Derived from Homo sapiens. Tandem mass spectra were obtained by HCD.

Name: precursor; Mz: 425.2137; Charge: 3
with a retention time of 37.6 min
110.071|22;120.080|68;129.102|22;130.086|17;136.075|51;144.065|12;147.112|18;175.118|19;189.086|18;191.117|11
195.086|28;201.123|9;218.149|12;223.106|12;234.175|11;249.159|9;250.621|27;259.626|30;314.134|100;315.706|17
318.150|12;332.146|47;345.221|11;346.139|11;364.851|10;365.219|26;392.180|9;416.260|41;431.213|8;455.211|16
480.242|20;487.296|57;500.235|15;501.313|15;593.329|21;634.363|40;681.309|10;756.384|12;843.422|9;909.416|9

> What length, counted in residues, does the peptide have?
Peptide length = 11 residues.

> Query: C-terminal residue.
Residue: lysine (K).

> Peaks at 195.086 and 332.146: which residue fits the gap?
It works out to 137.060, which fits histidine (H) (residue mass 137.059).

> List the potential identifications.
{"HGHVSYLDFAK": "99%"}

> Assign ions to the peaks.
147.112 y1+, 218.149 y2+, 365.219 y3+, 480.242 y4+, 593.329 y5+, 756.384 y6+, 843.422 y7+, 195.086 b2+, 332.146 b3+, 431.213 b4+, 259.626 b5++, 681.309 b6+, 909.416 b8+, 455.211 b8++, 129.102 y1-H2O+, 130.086 y1-NH3+, 201.123 y2-NH3+, 314.134 b3-H2O+, 500.235 b5-H2O+, 250.621 b5-H2O++, 392.180 internal-YLD, 110.071 Imm-H, 120.080 Imm-F, 136.075 Imm-Y
Probable co-eluting peptide: DTFAALGR (2+), giving 175.118 y1+, 345.221 y3+, 416.260 y4+, 487.296 y5+, 634.363 y6+